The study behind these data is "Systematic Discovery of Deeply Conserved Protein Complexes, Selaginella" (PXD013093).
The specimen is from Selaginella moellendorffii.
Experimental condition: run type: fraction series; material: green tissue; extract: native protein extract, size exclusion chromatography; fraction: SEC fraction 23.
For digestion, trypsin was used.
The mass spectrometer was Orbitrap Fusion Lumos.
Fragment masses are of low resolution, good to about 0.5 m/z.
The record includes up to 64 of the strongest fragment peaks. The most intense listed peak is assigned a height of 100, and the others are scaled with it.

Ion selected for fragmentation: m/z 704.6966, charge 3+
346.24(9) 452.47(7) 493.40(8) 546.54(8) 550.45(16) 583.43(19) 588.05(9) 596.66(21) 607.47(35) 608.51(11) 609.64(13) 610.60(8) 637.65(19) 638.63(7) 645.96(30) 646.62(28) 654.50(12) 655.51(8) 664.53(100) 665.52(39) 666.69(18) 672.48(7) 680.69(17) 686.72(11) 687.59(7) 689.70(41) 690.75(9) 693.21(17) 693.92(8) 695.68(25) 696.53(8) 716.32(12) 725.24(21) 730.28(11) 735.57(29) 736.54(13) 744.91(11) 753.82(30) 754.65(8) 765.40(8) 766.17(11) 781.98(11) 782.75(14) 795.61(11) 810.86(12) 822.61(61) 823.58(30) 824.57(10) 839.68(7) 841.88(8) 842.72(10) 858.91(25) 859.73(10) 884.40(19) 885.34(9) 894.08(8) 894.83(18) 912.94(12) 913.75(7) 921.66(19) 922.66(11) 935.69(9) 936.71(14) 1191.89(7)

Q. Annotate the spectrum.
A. 346.24 is y4+; 493.40 is y5+; 550.45 is y6+; 607.47 is y7+; 664.53 is y8+; 735.57 is y9+; 822.61 is y10+; 921.66 is y11+; 730.28 is y17++; 765.40 is y18++; 858.91 is y19++; 894.08 is y20++; 583.43 is b5+; 654.50 is b6+; 839.68 is b8+; 936.71 is b9+; 1191.89 is b12+; 645.96 is b13++; 689.70 is b14++; 725.24 is b15++; 753.82 is b16++; 810.86 is b18++; 884.40 is b19++; 912.94 is b20++; 452.47 is y11-H2O++; 680.69 is b14-H2O++; 596.66 is b12++ or y20+++; 608.51 is y7+ isotope; 665.52 is y8+ isotope; 736.54 is y9+ isotope; 823.58 is y10+ isotope; 922.66 is y11+ isotope

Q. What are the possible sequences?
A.
1) NPNAWAGKPAAIVSAGGGFGGGR - very high

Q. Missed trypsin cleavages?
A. Missed sites: 0.

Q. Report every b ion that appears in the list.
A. b5, b6, b8, b9, b12, b13, b14, b15, b16, b18, b19 and b20.